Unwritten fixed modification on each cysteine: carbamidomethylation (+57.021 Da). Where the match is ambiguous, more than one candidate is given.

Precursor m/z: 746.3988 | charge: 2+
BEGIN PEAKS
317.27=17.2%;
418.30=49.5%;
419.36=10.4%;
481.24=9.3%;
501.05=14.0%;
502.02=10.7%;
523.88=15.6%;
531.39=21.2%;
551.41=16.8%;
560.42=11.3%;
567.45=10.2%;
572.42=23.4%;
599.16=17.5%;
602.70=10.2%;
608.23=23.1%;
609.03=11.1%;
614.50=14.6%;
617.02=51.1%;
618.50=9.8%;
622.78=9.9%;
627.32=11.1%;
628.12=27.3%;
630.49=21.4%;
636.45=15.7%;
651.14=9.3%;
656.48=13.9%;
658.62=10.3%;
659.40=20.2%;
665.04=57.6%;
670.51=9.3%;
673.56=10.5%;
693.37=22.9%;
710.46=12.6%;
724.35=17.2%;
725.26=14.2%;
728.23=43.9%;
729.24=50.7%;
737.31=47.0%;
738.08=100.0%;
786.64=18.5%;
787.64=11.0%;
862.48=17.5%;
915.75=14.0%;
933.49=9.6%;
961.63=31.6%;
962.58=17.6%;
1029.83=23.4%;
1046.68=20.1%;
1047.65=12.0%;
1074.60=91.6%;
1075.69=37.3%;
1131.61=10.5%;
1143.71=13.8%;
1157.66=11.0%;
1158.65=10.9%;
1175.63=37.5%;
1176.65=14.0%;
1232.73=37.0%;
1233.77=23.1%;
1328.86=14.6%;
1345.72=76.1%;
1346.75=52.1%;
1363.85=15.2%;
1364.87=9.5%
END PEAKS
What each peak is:
  317.27 y3 +GLK
  418.30 y4 +T
  531.39 y5 +I
  630.49 y6 +V
  786.64 y7 +R
  915.75 y8 +E
  1143.71 y10 +NN
  572.42 y10²⁺
  636.45 y11²⁺ +Q
  1328.86 y12 +G
  665.04 y12²⁺
  862.48 b7
  961.63 b8 +V
  1074.60 b9 +I
  1175.63 b10 +T
  1232.73 b11 +G
  617.02 b11²⁺
  1345.72 b12 +L
  673.56 b12²⁺
  1157.66 b10-H2O
  933.49 a8
  737.31 parent-H2O²⁺
  419.36 y4 iso1
  787.64 y7 iso1
  962.58 b8 iso1
  1075.69 b9 iso1
  1176.65 b10 iso1
  1233.77 b11 iso1
  1346.75 b12 iso1
Best match: YGQNNERVITGLK
Reliability: 0.99
Close rivals: none
PTMs: none
Formula: C64H106N20O21
Calculated mass: 1490.7841 Da
Precursor error: -0.7 ppm
Matched intensity: 57%

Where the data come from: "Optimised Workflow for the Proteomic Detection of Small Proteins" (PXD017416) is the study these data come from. The sample derives from Bacillus subtilis subsp. subtilis str. 168. Sample details: strain: 168 trp+; material: cells (intracellular proteins); extract: Lys-C digest; method: LTQ Orbitrap Elite, CID. Fragmentation was done with CID. The fragment scans are low resolution (about ±0.5 m/z).